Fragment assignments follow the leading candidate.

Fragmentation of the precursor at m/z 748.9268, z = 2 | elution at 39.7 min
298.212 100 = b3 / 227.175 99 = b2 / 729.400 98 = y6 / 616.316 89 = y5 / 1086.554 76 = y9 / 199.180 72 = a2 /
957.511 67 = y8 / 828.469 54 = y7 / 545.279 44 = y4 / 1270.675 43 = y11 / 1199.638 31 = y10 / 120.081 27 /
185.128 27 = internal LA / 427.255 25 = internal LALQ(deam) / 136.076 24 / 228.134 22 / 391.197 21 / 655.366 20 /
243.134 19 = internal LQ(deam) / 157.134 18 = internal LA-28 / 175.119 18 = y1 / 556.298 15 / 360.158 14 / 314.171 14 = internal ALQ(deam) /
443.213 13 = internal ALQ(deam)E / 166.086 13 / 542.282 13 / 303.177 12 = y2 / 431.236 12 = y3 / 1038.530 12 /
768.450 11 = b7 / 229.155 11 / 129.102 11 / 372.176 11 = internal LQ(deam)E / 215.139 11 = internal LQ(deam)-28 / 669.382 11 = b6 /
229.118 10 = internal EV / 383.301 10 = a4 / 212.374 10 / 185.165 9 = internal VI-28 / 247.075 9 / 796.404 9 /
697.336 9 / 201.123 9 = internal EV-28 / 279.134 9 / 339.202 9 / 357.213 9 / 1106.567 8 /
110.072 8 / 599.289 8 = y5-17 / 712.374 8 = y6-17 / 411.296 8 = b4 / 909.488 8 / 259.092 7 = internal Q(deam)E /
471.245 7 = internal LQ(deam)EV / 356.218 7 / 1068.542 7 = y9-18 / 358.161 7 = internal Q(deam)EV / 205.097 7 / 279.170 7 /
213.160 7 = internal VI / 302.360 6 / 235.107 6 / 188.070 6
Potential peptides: {"ILALQ(deam)EVIANQQR": "firm, 99%"}
Elemental formula: C65H113N19O21; Calculated monoisotopic mass: 1495.8358 Da; Precursor mass error: +2.1 ppm; Bonds covered: 11 of 12; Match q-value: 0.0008; Protein match: Secreted endonuclease (JBJ86_02265, Q9S4T4); Protein's organism: Legionella pneumophila

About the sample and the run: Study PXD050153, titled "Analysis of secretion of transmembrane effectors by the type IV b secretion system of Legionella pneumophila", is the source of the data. Species sampled: Legionella pneumophila. Proteins were cut into peptides with trypsin. MS instrument: Q Exactive | fragmentation: HCD.